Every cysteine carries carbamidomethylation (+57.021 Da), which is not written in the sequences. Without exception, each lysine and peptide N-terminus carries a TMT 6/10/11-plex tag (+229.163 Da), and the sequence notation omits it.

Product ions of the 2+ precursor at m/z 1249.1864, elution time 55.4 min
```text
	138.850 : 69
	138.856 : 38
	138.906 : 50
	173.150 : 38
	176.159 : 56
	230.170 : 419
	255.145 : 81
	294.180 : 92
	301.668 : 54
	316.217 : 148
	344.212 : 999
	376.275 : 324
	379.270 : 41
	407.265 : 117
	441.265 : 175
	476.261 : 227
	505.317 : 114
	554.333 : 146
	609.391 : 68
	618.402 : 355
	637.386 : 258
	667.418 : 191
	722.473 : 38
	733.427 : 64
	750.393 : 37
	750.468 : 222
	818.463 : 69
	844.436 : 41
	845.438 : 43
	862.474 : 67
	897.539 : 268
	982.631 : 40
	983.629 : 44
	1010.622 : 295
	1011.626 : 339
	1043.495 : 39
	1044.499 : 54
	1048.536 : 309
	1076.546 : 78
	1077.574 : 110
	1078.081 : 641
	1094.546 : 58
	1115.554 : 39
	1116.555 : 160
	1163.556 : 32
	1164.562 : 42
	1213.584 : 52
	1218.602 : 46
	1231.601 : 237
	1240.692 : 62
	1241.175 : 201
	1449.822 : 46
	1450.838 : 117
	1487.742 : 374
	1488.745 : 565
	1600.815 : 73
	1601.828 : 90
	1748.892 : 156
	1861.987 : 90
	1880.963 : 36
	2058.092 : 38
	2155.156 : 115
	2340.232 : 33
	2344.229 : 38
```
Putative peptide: NPPVIFIPNLDGEEDLEK
Probability: 99%
Not ruled out: -
Elemental formula: C108[13C]8H183N23[15N]2O35 | Calculated monoisotopic mass: 2496.3518 Da | Precursor mass error: +2.6 ppm | Explained intensity: 68% | Backbone bonds with an ion: 13 of 17 | Order not fixed by the main ion series: P3-V4, P8-L10, G12-E13
Peak assignments:
376.275 y1
505.317 y2
618.402 y3
733.427 y4
862.474 y5
1048.536 y7
1163.556 y8
1487.742 y11
1600.815 y12
1077.574 y17^2
344.212 b1
441.265 b2
637.386 b4
750.468 b5
897.539 b6
1010.622 b7
1449.822 b11
845.438 y5-17
316.217 a1
609.391 a4
722.473 a5
982.631 a7
294.180 PPV internal
407.265 PPVI internal
554.333 PPVIF internal
667.418 PPVIFI internal
230.170 cleaved tag
983.629 a7 iso1
1011.626 b7 iso1
1164.562 y8 iso1
1488.745 y11 iso1
1601.828 y12 iso1

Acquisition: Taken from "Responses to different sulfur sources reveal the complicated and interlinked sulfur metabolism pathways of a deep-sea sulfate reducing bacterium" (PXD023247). Source species: Oceanidesulfovibrio marinus. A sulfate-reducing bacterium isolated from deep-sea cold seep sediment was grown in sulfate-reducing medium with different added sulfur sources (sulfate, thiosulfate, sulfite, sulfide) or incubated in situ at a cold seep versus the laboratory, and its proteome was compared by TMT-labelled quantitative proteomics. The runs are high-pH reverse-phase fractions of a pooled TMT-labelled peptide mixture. Recorded for this sample: run type: fraction series; strain: CS1; material: cells. The protease here was trypsin. Measured on Q Exactive Plus (HCD).